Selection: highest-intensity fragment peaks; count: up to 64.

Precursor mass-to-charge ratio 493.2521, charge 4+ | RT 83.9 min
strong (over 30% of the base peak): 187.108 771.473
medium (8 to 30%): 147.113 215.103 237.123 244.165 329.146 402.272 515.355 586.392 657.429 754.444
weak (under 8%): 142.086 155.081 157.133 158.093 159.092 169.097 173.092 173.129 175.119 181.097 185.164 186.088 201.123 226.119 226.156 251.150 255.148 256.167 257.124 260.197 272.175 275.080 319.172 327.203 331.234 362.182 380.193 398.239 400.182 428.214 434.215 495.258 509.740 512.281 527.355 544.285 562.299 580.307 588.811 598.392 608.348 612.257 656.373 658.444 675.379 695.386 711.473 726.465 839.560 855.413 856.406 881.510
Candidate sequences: {"ELHLSLSATYC(cam)GAHSVPK": "90%"}
Mods: carbamidomethylation on C11
Molecular formula: C86H136N24O27S
Monoisotopic mass: 1968.9727 Da
Bond coverage: 7 of 17
Residues whose order the peaks leave open: E1-H3, L4-S5, L6-T9, G12-V16
Annotated peaks:
  147.11 y1
  226.16 y2-H2O
  244.17 y2
  362.18 b3-H2O
  380.19 b3
  428.21 y8++
  509.74 y9++
  562.30 b5-H2O
  580.31 b5
  675.38 b6-H2O
  695.39 y7
  855.41 y8

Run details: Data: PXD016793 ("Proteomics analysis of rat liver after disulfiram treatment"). In terms of species, the sample is from Rattus norvegicus. Digestion was done with trypsin. Mass spectrometer Q Exactive, fragmentation HCD.